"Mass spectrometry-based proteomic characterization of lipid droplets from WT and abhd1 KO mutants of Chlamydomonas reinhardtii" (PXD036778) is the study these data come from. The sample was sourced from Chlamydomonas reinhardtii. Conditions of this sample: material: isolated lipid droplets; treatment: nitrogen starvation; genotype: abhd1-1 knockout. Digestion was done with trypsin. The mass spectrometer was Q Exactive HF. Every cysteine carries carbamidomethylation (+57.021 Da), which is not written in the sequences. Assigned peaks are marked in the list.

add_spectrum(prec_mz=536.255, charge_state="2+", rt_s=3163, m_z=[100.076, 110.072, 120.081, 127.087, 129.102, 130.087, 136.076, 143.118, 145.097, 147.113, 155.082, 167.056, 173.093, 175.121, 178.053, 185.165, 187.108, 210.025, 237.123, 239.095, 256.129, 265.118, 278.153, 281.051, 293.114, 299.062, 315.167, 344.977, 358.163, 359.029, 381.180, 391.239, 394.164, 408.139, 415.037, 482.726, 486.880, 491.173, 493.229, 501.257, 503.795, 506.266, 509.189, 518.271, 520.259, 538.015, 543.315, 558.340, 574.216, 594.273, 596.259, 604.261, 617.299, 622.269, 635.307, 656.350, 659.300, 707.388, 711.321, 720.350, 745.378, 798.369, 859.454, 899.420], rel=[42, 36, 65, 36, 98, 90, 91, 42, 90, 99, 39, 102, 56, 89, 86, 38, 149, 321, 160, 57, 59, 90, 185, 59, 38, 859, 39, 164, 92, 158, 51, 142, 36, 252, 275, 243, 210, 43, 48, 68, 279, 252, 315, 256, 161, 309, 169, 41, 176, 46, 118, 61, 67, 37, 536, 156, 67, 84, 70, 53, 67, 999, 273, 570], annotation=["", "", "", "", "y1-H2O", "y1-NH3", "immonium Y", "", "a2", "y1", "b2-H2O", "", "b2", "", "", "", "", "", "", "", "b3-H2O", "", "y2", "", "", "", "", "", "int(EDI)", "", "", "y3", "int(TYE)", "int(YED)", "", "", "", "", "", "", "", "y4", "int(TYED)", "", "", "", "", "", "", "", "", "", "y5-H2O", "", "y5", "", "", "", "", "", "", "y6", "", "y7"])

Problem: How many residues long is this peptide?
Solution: It has 9 residues.

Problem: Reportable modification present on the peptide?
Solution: No, nothing to report.

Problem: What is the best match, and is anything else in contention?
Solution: ATTYEDIMK (prob. 99%)